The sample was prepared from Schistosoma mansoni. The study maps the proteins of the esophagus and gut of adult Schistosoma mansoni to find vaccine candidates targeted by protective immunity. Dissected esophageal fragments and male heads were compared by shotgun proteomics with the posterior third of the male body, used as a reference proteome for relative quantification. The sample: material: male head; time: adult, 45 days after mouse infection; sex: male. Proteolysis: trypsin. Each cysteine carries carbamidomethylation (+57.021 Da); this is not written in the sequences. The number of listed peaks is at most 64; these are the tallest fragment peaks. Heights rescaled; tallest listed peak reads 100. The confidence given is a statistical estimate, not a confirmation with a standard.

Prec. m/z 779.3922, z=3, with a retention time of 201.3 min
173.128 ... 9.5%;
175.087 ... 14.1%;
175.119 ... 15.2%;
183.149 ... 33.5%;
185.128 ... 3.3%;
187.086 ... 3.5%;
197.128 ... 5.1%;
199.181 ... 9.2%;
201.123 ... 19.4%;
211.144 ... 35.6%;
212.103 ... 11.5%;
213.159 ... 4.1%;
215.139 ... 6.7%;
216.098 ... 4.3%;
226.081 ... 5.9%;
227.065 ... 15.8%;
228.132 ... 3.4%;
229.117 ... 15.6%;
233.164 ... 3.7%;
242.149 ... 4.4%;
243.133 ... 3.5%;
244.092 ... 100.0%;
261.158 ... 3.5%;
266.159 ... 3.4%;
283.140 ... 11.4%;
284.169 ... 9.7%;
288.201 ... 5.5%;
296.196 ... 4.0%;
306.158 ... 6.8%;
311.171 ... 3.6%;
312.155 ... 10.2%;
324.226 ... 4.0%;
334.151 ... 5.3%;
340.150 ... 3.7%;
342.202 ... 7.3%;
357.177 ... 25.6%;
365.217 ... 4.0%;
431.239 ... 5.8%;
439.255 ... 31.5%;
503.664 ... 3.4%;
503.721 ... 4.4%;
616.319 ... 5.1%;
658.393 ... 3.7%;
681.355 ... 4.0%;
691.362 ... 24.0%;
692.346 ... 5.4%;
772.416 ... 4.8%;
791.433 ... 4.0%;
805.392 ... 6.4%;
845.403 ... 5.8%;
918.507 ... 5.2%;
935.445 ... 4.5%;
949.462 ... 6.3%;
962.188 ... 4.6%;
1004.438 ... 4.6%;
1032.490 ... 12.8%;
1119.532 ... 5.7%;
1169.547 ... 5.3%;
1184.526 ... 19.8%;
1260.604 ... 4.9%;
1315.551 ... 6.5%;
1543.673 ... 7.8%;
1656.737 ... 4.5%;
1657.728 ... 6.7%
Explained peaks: y2+ at 284.169 | y3+ at 431.239 | y5+ at 691.362 | y6+ at 805.392 | y9+ at 1184.526 | y10+ at 1315.551 | y12+ at 1543.673 | y13+ at 1656.737 | b2+ at 244.092 | b3+ at 357.177 | y2-H2O+ at 266.159 | b2-H2O+ at 226.081 | b2-NH3+ at 227.065 | b3-NH3+ at 340.150 | a2+ at 216.098 | internal-IIP at 324.226 | internal-IID at 342.202 | internal-PIID at 439.255 | y13+ isotope at 1657.728
Rank 1: DQIIPIIDLMSEYNPYFHK (prob. 0.90)
Formula: C109H162N24O31S
Theoretical neutral mass: 2335.1559 Da
Share of listed intensity explained: 46%
Bond coverage: 10 of 18
Species: Schistosoma mansoni